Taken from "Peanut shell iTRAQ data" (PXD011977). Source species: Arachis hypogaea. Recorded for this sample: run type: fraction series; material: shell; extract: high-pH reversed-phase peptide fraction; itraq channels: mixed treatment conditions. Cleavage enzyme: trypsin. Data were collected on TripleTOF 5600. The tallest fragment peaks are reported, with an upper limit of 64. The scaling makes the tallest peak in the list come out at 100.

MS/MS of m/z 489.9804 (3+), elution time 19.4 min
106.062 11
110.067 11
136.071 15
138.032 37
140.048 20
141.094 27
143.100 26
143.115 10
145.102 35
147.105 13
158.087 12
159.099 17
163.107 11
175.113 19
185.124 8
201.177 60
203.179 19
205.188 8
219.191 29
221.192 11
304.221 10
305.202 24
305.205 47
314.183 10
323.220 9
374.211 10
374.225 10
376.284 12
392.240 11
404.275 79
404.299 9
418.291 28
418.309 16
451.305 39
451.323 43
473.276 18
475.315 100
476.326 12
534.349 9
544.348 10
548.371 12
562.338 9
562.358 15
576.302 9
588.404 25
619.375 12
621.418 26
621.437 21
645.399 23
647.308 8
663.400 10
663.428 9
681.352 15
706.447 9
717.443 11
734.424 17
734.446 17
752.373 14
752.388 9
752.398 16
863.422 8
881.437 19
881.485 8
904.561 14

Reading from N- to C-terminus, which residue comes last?
Lysine, K.

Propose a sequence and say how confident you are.
[iTRAQ8plex]-LGSTAIGLK[iTRAQ8plex]
Chance of being right: 98%
Other contenders: none found

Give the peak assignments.
  418.291 b1
  451.323 y1
  475.315 b2
  534.349 a3
  544.348 b3-H2O
  562.358 b3
  621.418 y3
  645.399 b4-H2O
  663.400 b4
  706.447 a5
  734.446 b5

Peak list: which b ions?
b1, b2, b3, b4 and b5.

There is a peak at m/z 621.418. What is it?
The peak at m/z 621.418 is y3: the last 3 residues (GLK), charge 1+.

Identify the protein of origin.
Proteasome alpha-type subunits domain-containing protein (Ahy_B09g099764, A0A444XVQ8), residues 83 to 91; it is shared, with other genes numbering 1.